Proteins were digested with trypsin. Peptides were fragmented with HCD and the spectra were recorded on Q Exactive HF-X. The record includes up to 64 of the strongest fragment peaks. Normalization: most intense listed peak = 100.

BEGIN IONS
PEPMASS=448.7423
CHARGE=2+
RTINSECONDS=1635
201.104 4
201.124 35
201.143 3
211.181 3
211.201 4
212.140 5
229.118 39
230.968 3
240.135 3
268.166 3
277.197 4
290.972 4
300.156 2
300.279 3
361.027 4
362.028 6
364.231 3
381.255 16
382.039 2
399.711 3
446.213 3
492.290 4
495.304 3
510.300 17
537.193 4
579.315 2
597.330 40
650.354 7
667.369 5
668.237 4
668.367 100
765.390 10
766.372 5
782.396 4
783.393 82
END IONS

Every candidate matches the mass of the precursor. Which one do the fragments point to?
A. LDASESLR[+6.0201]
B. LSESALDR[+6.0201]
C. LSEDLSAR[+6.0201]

Final answer: A, LDASESLR[+6.0201].

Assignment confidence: 99%
Interpreted peaks: 668.367 is y6 | 783.393 is y7 | 597.330 is y5 | 229.118 is b2 | 201.124 is a2 | 510.300 is y4 | 381.255 is y3 | 765.390 is y7-18 | 650.354 is y6-18 | 766.372 is y7-17 | 492.290 is y4-18 | 277.197 is y2-17 | 364.231 is y3-17 | 300.156 is b3 | 579.315 is y5-18